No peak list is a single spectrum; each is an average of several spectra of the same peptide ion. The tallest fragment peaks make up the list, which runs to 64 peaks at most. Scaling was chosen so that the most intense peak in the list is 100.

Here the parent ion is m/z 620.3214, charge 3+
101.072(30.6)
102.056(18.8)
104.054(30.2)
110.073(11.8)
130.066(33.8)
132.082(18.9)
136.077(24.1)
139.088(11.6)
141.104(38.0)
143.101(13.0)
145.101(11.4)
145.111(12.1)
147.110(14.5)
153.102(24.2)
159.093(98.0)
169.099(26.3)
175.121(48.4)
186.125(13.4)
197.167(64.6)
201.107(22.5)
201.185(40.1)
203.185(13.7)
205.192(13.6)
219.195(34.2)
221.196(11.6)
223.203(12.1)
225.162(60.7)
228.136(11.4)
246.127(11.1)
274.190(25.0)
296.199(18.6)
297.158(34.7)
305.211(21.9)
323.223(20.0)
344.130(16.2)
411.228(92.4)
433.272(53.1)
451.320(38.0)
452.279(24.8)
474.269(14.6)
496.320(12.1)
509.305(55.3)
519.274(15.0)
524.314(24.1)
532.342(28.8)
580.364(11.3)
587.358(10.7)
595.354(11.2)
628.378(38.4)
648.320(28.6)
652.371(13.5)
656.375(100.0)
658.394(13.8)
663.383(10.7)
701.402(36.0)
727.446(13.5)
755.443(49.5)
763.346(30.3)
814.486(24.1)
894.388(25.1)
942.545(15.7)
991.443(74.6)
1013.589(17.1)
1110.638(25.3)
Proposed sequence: [+304.2054]-FGFVLPMDEC[+57.0215]LAR
Confidence: 0.99
Alternatives: none
PTMs: an iTRAQ 8-plex tag on the N-terminus and carbamidomethylation on C10
Chemical formula: C77[13C]7H131N20[15N]O22S2
Cleavages seen: 10 of 12
Protein: Histidine biosynthesis bifunctional protein HisB (hisB, P06987)
Species: Escherichia coli
Fragment assignments:
101.072(30.6) "unknown"
102.056(18.8) "immonium E"
104.054(30.2) "immonium M"
110.073(11.8) "unknown"
130.066(33.8) "unknown"
132.082(18.9) "unknown"
136.077(24.1) "unknown"
139.088(11.6) "unknown"
141.104(38.0) "unknown"
143.101(13.0) "unknown"
145.101(11.4) "unknown"
145.111(12.1) "unknown"
147.110(14.5) "unknown"
153.102(24.2) "unknown"
159.093(98.0) "unknown"
169.099(26.3) "unknown"
175.121(48.4) "y(1)"
186.125(13.4) "unknown"
197.167(64.6) "unknown"
201.107(22.5) "unknown"
201.185(40.1) "unknown"
203.185(13.7) "unknown"
205.192(13.6) "unknown"
219.195(34.2) "unknown"
221.196(11.6) "unknown"
223.203(12.1) "unknown"
225.162(60.7) "unknown"
228.136(11.4) "unknown"
246.127(11.1) "unknown"
274.190(25.0) "unknown"
296.199(18.6) "unknown"
297.158(34.7) "unknown"
305.211(21.9) "cleaved tag"
323.223(20.0) "unknown"
344.130(16.2) "int(PMD)"
411.228(92.4) "unknown"
433.272(53.1) "unknown"
451.320(38.0) "unknown"
452.279(24.8) "b(1)"
474.269(14.6) "unknown"
496.320(12.1) "unknown"
509.305(55.3) "b(2)"
519.274(15.0) "y(4)"
524.314(24.1) "unknown"
532.342(28.8) "unknown"
580.364(11.3) "unknown"
587.358(10.7) "unknown"
595.354(11.2) "unknown"
628.378(38.4) "a(3)"
648.320(28.6) "y(5)"
652.371(13.5) "unknown"
656.375(100.0) "b(3)"
658.394(13.8) "unknown"
663.383(10.7) "unknown"
701.402(36.0) "unknown"
727.446(13.5) "a(4)"
755.443(49.5) "b(4)"
763.346(30.3) "y(6)"
814.486(24.1) "unknown"
894.388(25.1) "y(7)"
942.545(15.7) "unknown"
991.443(74.6) "y(8)"
1013.589(17.1) "unknown"
1110.638(25.3) "unknown"

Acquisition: Sample: Escherichia coli. The peptide ions were fragmented by HCD.